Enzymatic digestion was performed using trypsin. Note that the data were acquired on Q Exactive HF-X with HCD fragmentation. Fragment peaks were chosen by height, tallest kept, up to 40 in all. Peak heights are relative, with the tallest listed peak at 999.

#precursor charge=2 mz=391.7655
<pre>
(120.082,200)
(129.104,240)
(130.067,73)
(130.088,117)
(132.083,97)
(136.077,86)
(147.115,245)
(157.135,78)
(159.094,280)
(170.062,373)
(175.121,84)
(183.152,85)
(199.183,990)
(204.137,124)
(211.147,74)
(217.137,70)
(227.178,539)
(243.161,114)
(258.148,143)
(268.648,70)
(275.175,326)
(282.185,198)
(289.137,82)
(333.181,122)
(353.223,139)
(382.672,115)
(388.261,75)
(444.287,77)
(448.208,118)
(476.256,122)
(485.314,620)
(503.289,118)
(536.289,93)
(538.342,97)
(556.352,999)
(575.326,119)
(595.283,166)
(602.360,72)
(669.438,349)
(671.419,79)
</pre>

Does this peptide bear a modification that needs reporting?
No reportable modification.

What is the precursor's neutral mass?
The neutral mass is 781.516 Da, from (m/z − 1.00728) × 2.

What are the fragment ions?
  556.352 y(6)
  199.183 a(2)
  485.314 y(5)
  227.178 b(2)
  669.438 y(7)
  275.175 y(3)
  147.115 y(1)
  129.104 y(1)-H2O
  282.185 LAP internal
  258.148 y(3)-NH3
  353.223 APLA internal
  204.137 y(2)
  130.088 y(1)-NH3
  243.161 y(5)++
  183.152 PL-CO internal
  388.261 y(4)
  211.147 PL internal

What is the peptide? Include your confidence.
ILAPLAGK 95%

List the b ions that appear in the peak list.
b2.

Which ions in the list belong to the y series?
y1, y2, y3, y4, y5, y6 and y7.

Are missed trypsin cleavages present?
None present.